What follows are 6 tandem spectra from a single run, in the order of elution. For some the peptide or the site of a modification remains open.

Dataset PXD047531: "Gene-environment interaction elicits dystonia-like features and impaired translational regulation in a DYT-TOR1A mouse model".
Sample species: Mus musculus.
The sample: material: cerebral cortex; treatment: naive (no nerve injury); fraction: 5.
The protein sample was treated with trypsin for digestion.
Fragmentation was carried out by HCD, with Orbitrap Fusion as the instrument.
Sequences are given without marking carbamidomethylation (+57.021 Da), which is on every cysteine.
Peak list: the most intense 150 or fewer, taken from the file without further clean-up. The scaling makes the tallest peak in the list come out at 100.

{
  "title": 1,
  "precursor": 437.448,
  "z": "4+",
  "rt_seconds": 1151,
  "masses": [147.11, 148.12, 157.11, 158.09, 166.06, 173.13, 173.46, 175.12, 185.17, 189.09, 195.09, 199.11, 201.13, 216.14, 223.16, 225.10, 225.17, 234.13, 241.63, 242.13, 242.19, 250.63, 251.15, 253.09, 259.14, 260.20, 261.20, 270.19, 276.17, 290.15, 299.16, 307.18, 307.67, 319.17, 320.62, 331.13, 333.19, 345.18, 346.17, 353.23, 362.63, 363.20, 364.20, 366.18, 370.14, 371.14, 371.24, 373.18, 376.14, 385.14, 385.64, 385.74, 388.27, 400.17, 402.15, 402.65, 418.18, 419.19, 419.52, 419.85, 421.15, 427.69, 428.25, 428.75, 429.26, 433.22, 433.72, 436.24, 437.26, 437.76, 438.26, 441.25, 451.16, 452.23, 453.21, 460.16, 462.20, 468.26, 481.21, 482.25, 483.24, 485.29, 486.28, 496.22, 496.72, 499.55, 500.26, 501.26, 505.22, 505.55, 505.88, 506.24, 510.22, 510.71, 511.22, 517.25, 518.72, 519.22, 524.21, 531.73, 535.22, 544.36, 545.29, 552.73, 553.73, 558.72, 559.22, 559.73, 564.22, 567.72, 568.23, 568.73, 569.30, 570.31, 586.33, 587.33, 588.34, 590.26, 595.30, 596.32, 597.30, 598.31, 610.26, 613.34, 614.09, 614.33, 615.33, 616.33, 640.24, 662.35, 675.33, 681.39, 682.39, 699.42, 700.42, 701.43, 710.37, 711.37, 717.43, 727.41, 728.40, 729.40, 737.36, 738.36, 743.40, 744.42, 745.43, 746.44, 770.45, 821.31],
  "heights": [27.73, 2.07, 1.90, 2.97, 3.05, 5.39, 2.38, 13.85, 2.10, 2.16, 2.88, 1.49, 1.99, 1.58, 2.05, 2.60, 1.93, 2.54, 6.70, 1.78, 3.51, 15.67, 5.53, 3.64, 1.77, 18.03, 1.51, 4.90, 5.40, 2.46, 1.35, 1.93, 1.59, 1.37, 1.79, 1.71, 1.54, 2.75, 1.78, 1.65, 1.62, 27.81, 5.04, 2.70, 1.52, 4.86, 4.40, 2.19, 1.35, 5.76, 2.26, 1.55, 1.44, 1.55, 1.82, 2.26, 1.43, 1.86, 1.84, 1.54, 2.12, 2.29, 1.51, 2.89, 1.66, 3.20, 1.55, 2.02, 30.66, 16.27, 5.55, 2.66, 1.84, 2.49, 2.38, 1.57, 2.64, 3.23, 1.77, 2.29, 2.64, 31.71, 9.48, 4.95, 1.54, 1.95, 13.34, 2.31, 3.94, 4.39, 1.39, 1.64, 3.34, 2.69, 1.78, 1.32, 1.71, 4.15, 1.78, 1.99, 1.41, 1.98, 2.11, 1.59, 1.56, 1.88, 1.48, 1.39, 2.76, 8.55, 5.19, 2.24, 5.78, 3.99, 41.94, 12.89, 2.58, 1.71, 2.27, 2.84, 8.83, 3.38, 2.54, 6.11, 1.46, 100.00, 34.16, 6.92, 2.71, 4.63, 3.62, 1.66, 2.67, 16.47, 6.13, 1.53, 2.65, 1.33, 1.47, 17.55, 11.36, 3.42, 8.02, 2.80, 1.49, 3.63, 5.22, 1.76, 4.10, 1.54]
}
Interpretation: SKEEQELHDIHSTR with a calcium ion in place of two protons (+37.947 Da); the site is not settled
Confidence: 90%
Lower-ranked matches: none
Source protein: Neuronal membrane glycoprotein M6-a (Gpm6a, P35802)
Observed mass: 1745.763 Da
Ion assignments:
ion	m/z
y3+	363.20
y4++	250.63
y1+	175.12
y4+	500.26
b9++	567.72
y4-H2O++	241.63
y5+	613.34
b6++	385.14
y2+	276.17
b9++ M+1	568.23
y3+ M+1	364.20
b8++	510.22
y7++	433.22
y1-NH3+	158.09
y5-NH3+	596.32
b3+	345.18
b5+	640.24
int. LHD	366.18
y6-H2O+	710.37
y4-NH3+	483.24
b11+++	462.20
int. DIHS	453.21
y4-H2O+	482.25
b6++ M+1	385.64
y5++	307.18
b9-H2O++	558.72
b5++	320.62
y3-NH3+	346.17
y4-H2O++ M+1	242.13
y2-NH3+	259.14
b2+	216.14
y7++ M+1	433.72
b2-NH3+	199.11
b9-NH3++	559.22
b6-H2O++	376.14
y6-H2O+ M+1	711.37

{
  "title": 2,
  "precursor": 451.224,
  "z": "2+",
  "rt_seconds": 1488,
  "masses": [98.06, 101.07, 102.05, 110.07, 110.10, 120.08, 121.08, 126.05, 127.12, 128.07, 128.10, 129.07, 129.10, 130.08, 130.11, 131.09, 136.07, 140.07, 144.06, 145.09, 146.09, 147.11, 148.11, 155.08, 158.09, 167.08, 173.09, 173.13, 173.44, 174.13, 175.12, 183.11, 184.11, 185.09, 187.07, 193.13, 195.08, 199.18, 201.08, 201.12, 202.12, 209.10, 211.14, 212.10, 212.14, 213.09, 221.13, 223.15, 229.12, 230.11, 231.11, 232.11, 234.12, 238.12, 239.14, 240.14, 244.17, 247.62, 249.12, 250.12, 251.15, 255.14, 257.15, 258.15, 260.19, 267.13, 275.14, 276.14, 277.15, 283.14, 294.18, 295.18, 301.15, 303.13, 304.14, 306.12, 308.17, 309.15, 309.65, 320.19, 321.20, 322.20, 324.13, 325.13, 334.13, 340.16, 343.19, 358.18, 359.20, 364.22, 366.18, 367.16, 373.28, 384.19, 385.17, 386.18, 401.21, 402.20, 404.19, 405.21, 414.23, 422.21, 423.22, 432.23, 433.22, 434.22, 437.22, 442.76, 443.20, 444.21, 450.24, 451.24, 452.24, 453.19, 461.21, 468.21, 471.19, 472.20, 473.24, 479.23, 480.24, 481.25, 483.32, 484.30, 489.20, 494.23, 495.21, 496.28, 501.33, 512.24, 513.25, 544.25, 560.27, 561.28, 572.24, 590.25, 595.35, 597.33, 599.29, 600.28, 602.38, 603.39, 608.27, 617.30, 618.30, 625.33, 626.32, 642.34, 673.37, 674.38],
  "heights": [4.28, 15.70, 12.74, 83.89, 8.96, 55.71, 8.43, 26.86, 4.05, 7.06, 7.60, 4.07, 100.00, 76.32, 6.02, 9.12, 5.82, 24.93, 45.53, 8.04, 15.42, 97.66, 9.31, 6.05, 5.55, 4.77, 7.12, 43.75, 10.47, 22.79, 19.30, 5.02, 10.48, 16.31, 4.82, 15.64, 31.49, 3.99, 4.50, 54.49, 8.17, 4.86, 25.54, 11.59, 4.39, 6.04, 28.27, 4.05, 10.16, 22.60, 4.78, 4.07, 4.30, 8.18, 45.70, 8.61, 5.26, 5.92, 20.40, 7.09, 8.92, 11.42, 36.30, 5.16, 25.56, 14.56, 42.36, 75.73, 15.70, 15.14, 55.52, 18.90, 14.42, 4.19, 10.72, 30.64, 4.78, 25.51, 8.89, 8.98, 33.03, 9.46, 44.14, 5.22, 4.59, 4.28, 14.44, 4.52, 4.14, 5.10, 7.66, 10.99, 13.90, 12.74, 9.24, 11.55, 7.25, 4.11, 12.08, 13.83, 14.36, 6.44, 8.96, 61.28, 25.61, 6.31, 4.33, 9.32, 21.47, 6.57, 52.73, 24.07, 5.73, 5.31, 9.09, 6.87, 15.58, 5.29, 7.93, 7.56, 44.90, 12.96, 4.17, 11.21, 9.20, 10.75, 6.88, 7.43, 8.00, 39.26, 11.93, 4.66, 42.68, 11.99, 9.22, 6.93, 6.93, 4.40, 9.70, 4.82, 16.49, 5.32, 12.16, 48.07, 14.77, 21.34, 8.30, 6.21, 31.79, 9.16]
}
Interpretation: [Acetyl]-ELHGEFK
Confidence: 65%
Lower-ranked matches: none
Observed mass: 900.433 Da
Ion assignments:
ion	m/z
y1-H2O+	129.10
y1+	147.11
immonium H	110.07
y1-NH3+	130.08
immonium F	120.08
y2+	294.18
y5+	617.30
a1+	144.06
y4+	480.24
int. HGE	324.13
a2+	257.15
int. HGE-H2O	306.12
y5++	309.15
y2+ M+1	295.18
int. HGEF	471.19
y5+ M+1	618.30
b2-H2O+	267.13
y3-H2O+	405.21
y4+ M+1	481.25
immonium E	102.05
b3-H2O+	404.19
y5-H2O+	599.29
y1+ M+1	148.11
y1-NH3+ M+1	131.09
b4-H2O+	461.21
y3+	423.22
y5++ M+1	309.65
immonium F M+1	121.08
b4+	479.23
b5-H2O+	590.25
b3+	422.21
y1-H2O+ M+1	130.11
int. HGEF M+1	472.20
int. HGE M+1	325.13
a2+ M+1	258.15
b4-H2O++	231.11
int. LHG	308.17
int. GEF	334.13

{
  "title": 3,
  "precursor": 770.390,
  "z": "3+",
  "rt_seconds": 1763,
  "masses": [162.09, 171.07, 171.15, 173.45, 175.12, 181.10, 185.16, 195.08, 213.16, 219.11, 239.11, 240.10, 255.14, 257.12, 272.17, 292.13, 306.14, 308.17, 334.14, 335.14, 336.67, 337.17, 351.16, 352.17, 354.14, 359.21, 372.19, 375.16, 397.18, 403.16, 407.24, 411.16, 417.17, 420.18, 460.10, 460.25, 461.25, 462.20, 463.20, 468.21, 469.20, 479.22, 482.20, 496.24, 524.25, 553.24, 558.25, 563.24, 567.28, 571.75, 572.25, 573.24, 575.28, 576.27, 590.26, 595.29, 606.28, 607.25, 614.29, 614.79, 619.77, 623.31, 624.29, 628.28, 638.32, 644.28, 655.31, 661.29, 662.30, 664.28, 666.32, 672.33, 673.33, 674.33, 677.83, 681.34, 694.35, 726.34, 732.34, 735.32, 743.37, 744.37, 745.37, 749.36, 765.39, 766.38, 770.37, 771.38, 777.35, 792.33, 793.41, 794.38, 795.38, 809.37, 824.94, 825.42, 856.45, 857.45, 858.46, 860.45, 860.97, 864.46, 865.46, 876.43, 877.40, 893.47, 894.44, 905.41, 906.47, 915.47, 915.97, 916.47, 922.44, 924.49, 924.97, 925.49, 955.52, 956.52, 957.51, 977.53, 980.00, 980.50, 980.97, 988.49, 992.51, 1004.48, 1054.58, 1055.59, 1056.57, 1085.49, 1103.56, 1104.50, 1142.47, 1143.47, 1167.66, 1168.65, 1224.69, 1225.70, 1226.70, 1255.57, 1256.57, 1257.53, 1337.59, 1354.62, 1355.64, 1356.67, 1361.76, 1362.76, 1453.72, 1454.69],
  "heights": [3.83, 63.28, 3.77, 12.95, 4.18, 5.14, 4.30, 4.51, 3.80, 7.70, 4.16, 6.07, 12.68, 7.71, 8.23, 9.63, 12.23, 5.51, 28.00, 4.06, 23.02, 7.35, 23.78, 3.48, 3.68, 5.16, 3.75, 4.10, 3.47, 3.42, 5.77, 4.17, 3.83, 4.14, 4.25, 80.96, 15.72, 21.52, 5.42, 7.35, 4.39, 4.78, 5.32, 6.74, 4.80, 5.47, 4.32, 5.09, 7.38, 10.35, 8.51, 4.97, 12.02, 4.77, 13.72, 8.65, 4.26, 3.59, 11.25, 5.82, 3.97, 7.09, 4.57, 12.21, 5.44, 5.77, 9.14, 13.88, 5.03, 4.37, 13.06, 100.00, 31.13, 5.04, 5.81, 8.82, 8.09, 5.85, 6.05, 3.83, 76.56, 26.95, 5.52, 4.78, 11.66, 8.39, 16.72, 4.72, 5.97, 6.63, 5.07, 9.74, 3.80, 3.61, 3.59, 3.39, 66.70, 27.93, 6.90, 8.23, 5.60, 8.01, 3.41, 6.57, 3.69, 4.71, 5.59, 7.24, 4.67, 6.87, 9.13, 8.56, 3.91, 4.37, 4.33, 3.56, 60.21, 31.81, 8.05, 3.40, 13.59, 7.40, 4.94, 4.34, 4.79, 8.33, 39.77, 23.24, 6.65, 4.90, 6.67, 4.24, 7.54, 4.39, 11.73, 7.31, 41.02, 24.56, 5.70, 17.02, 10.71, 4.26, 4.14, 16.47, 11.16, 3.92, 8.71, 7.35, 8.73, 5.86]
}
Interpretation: [Delta:H(2)C(2)]-SGYQQAASEHGLVVIAPDTSPR
Confidence: 80%
Lower-ranked matches: none
Observed mass: 2308.148 Da
Ion assignments:
ion	m/z
y6+	672.33
y4+	460.25
y7+	743.37
y8+	856.45
b2+	171.07
y9+	955.52
y12+	1224.69
y10+	1054.58
y9+ M+1	956.52
y6+ M+1	673.33
b3+	334.14
y8+ M+1	857.45
y7+ M+1	744.37
y12+ M+1	1225.70
y10+ M+1	1055.59
y6++	336.67
b4+	462.20
b12+	1255.57
b13+	1354.62
y4+ M+1	461.25
b6+	661.29
b5+	590.26
y19-NH3++	980.00
y2-NH3+	255.14
a3+	306.14
b12++	628.28
y5+	575.28
y11+	1167.66
b12+ M+1	1256.57
b11++	571.75
int. YQ	292.13
y6-NH3+	655.31
y18-NH3++	915.97
b14+	1453.72
y13+	1361.76
y18-NH3++ M+1	916.47
b11++ M+1	572.25
y17++	860.45
y2+	272.17
int. QQ	257.12
b11+	1142.47
y19-NH3++ M+1	980.50
y6++ M+1	337.17
y13+ M+1	1362.76
y8+ M+2	858.46
y18-H2O++	915.47
b7+	732.34
y7-NH3+	726.34
b13++	677.83
int. HGLV	407.24
b6-NH3+	644.28
y12+ M+2	1226.70
int. HGL	308.17
b4+ M+1	463.20
y3+	359.21
b11-NH3++	563.24
y6+ M+2	674.33
b6+ M+1	662.30
b5-NH3+	573.24
b11+ M+1	1143.47
y18++	924.49
y19++	988.49
y5-NH3+	558.25
y1+	175.12
int. SEHG	411.16
int. YQQ	420.18
b13-NH3+	1337.59
b3+ M+1	335.14
b12-NH3++	619.77
y7++	372.19
int. SEH	354.14
y16++	824.94

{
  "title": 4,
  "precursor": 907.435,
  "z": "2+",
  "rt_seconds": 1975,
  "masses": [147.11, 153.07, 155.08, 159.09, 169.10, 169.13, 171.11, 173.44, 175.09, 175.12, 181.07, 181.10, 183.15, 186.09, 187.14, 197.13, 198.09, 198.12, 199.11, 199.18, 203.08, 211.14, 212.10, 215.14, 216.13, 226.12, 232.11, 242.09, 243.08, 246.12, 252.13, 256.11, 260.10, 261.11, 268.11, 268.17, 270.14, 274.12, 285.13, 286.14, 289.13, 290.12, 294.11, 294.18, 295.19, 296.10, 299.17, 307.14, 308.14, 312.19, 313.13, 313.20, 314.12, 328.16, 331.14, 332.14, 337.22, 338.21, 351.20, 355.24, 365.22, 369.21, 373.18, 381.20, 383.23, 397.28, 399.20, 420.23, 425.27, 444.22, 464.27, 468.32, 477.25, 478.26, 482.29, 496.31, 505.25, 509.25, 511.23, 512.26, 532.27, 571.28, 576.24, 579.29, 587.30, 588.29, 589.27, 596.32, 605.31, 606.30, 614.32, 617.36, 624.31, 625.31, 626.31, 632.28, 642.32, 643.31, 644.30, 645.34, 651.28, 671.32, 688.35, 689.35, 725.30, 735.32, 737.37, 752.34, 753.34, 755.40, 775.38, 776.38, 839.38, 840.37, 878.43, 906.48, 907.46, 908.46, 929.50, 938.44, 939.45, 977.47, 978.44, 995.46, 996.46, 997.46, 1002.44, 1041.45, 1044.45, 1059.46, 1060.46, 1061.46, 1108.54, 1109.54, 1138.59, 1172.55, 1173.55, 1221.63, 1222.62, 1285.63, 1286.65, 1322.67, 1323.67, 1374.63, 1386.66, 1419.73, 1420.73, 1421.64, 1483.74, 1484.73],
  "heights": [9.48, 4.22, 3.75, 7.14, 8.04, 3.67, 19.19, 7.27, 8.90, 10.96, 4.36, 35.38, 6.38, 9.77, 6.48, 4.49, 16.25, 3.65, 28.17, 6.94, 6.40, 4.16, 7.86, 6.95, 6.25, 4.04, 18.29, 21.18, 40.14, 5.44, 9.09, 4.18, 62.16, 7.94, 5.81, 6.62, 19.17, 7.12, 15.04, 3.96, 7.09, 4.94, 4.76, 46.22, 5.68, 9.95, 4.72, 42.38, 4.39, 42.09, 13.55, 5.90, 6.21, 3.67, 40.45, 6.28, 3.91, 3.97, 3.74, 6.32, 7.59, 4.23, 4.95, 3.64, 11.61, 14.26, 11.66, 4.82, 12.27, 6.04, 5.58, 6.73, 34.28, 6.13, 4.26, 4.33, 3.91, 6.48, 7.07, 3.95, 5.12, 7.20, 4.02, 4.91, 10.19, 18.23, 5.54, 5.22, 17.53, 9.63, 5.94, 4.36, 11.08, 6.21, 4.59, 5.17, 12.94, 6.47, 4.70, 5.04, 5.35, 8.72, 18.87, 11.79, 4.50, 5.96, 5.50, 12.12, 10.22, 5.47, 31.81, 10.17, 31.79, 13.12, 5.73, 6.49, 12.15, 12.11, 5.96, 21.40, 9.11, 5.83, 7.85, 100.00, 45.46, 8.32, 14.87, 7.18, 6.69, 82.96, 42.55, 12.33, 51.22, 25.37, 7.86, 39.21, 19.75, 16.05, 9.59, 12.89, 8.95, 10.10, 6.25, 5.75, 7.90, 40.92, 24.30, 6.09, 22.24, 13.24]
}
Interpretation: GW[Oxidation]APTLIGYSM[Oxidation]QGLCK
Confidence: 75%
Lower-ranked matches: none
Observed mass: 1812.855 Da
Ion assignments:
ion	m/z
y9-CH4SO+	995.46
y9+	1059.46
b2+	260.10
y10-CH4SO+	1108.54
int. PTL-H2O	294.18
y9-CH4SO+ M+1	996.46
y9+ M+1	1060.46
y2+	307.14
int. PTL	312.19
y13-CH4SO+	1419.73
b3+	331.14
y10+	1172.55
y4+	477.25
y7-CH4SO+	775.38
y7+	839.38
y10-CH4SO+ M+1	1109.54
y13-CH4SO+ M+1	1420.73
y13+	1483.74
y8-CH4SO+	938.44
b2-H2O+	242.09
y10+ M+1	1173.55
int. APT	270.14
y6-CH4SO+	688.35
a2+	232.11
y5-NH3+	588.29
y5+	605.31
y11-CH4SO+	1221.63
y8+	1002.44
b3-H2O+	313.13
y13+ M+1	1484.73
y7+ M+1	840.37
b6+	642.32
y11+	1285.63
y9+ M+2	1061.46
y6+	752.34
y6-CH4SO+ M+1	689.35
int. APTL	383.23
b6-H2O+	624.31
y6+ M+1	753.34
y7-CH4SO+ M+1	776.38
y12-CH4SO+	1322.67
y11-CH4SO+ M+1	1222.62
y1+	147.11
y8-CH4SO+ M+1	939.45
b2+ M+1	261.11
y12+	1386.66
y9-H2O+	1041.45
immonium W	159.09
y2-H2O+	289.13
b5-H2O+	511.23
b6-H2O+ M+1	625.31
y6-NH3+	735.32
int. PTL-H2O M+1	295.19
b7+	755.40
y2-NH3+	290.12
y3+	420.23
int. QGL	299.17
b6-H2O+ M+2	626.31

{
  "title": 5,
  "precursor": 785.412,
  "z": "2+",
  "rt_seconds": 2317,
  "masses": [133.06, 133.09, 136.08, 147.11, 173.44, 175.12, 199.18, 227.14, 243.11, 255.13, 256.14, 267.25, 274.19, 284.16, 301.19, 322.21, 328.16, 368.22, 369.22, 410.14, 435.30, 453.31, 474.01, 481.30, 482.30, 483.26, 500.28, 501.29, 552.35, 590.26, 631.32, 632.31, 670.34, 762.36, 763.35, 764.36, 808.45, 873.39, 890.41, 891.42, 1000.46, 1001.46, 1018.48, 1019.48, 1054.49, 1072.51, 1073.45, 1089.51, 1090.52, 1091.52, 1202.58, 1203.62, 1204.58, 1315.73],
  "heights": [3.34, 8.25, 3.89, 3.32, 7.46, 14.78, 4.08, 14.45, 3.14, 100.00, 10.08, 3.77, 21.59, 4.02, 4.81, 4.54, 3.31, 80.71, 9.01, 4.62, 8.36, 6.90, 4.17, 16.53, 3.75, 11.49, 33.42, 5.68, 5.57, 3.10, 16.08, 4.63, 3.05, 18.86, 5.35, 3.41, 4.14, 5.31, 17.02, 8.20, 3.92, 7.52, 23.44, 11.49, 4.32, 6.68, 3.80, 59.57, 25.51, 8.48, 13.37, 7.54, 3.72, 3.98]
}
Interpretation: [Delta:H(2)C(2)]-LDLIAQQMMPEVR
Confidence: 85%
Lower-ranked matches: none
PTMs: an acetaldehyde adduct on the N-terminus
Calculated mass: 1568.8055 Da
Cleavages seen: 10 of 12
Source protein: V-type proton ATPase subunit E 1 (Atp6v1e1, P50518)
Observed mass: 1568.809 Da
Order not shown by the fragments: L1-D2, P10-E11
Ion assignments:
ion	m/z
b2+	255.13
b3+	368.22
y9+	1089.51
y4+	500.28
y9+ M+1	1090.52
y8+	1018.48
y2+	274.19
y6+	762.36
y7+	890.41
b4+	481.30
y5+	631.32
y1+	175.12
a2+	227.14
y10+	1202.58
y4-NH3+	483.26
y8+ M+1	1019.48
b2+ M+1	256.14
b3+ M+1	369.22
y9+ M+2	1091.52
y8-NH3+	1001.46
a4+	453.31
y9-NH3+	1072.51
y4+ M+1	501.29
b5+	552.35
y7-NH3+	873.39
b7+	808.45
y8-H2O+	1000.46
b4+ M+1	482.30
int. AQQ	328.16

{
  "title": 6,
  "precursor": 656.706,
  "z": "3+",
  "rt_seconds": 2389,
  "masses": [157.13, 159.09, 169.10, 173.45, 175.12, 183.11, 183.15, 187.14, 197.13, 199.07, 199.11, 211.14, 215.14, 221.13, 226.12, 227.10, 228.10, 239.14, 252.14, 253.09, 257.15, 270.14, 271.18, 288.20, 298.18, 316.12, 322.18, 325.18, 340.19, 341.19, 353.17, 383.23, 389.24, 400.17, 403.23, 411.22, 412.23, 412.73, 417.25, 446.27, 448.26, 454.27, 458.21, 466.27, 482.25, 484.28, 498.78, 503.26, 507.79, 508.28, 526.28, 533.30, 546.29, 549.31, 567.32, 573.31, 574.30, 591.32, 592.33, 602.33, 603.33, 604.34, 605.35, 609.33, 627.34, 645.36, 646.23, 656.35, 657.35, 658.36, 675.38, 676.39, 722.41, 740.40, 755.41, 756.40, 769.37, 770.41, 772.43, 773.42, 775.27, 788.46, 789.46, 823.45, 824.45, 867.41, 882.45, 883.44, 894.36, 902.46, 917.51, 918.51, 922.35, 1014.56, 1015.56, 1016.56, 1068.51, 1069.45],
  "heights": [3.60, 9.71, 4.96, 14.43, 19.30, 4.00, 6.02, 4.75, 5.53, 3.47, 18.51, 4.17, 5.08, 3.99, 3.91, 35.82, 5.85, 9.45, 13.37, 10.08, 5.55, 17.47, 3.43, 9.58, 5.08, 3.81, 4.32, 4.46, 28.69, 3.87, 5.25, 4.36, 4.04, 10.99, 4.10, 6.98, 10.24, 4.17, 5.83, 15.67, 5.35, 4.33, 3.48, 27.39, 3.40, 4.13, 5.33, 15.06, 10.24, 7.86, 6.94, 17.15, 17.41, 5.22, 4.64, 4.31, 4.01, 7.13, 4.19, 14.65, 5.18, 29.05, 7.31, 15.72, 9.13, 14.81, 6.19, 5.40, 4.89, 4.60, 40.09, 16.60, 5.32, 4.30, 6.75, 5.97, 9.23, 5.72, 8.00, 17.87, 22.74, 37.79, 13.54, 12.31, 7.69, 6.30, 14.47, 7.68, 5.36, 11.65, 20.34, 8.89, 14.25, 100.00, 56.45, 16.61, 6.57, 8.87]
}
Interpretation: [Acetyl]-LTTPATLTLPEIAASGLTR
Confidence: 80%
Lower-ranked matches: none
Observed mass: 1967.096 Da
Ion assignments:
ion	m/z
y10+	1014.56
y10+ M+1	1015.56
y7+	675.38
y8+	788.46
int. PE	227.10
y6+	604.34
b3-H2O+	340.19
y9+	917.51
y1+	175.12
int. TP	199.11
int. TPA	270.14
y5+	533.30
y10+ M+2	1016.56
y7+ M+1	676.39
b6-H2O+	609.33
y4+	446.27
y8+ M+1	789.46
int. TPA-H2O	252.14
b8-H2O+	823.45
b2-H2O+	239.14
b6+	627.34
y9+ M+1	918.51
b8-H2O+ M+1	824.45
int. PEIA	411.22
b5+	526.28
int. LP-CO	183.15
b2+	257.15
int. TL-H2O	197.13
y10-H2O++	498.78
b7-H2O+	722.41
int. TL	215.14
int. PA	169.10
int. TL-CO	187.14
int. LP	211.14
int. PATLT	484.28
b3-H2O+ M+1	341.19